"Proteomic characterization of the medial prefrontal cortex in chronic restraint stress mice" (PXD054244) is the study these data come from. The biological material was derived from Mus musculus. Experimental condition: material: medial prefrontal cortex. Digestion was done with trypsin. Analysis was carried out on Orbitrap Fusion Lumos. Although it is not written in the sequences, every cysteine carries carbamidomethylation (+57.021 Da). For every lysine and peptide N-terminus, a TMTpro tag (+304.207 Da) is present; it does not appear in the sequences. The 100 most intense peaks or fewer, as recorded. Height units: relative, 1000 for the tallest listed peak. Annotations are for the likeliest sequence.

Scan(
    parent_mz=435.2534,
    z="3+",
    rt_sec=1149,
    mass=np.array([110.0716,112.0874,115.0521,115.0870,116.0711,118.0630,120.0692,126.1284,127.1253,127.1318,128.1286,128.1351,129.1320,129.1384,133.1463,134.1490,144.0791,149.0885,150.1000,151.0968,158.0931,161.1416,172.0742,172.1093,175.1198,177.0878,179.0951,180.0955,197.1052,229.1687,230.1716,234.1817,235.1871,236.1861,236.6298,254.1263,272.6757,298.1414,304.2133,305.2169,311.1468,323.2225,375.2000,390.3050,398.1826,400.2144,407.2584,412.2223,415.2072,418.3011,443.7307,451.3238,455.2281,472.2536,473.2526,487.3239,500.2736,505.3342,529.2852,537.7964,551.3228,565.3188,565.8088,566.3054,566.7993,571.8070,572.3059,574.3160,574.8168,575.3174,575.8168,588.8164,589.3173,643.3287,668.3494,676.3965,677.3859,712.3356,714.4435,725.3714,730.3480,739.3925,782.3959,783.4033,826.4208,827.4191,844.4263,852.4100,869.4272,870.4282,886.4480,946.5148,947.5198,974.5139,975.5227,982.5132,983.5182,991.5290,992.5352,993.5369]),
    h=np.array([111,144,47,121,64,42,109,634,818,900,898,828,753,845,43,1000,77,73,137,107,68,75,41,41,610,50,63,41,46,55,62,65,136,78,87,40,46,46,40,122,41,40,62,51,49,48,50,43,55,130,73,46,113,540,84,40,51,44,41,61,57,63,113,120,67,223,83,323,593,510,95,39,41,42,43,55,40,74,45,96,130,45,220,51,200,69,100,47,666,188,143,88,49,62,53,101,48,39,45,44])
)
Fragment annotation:
175.1198,y1 +R
375.2000,y3 +AE
472.2536,y4 +P
236.6298,y4++
400.2144,y8++
886.4480,y9 +S
443.7307,y9++
418.3011,b1 +L
505.3342,b2 +S
676.3965,b5 +GGG
565.3188,b9++
158.0931,y1-NH3
179.0951,y3-H2O++
455.2281,y4-NH3
668.3494,y6-NH3
725.3714,y7-NH3
782.3959,y8-NH3
869.4272,y9-NH3
487.3239,b2-H2O
390.3050,a1
172.0742,int(GGG)
298.1414,int(PAE)
112.0874,imm. R-NH3
305.2169,intact tag
126.1284,tag reporter
127.1253,tag reporter
127.1318,tag reporter
128.1286,tag reporter
128.1351,tag reporter
129.1320,tag reporter
129.1384,tag reporter
133.1463,tag reporter
134.1490,tag reporter
473.2526,y4 isotope
783.4033,y8-NH3 isotope
870.4282,y9-NH3 isotope
Assignment: LSGGGRPAER - secure
Modifications: only the fixed ones
Theoretical neutral mass: 1302.7329 Da
Error: +4.2 ppm
Explained intensity: 65%
Cleavages seen: 6 of 9
Protein: Numb-like protein (Numbl, O08919)
Taxon: Mus musculus